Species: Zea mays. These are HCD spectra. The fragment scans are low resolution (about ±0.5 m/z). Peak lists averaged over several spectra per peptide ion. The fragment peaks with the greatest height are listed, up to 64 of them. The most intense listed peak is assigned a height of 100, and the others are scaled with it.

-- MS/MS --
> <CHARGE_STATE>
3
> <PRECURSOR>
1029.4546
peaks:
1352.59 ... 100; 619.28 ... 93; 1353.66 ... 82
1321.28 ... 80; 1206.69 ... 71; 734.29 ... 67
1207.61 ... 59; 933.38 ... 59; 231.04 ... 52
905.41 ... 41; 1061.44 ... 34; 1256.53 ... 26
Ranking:
  EESVN(deam)DTM(ox)ENLNLDLPGHQAQDGNTAEK [30%]
  EESVNDTM(ox)ENLN(deam)LDLPGHQAQDGNTAEK [25%]
  EESVNDTM(ox)EN(deam)LNLDLPGHQAQDGNTAEK [20%]
  EESVNDTM(ox)ENLNLDLPGHQ(deam)AQDGNTAEK [15%]
  another sequence or form [10%]
Ion assignments (top candidate): 231.04 a2, 619.28 y6, 734.29 y7, 933.38 y9, 1061.44 y10, 1206.69 y22++, 1321.28 y24++, 1352.59 y13, 1353.66 y13 isotope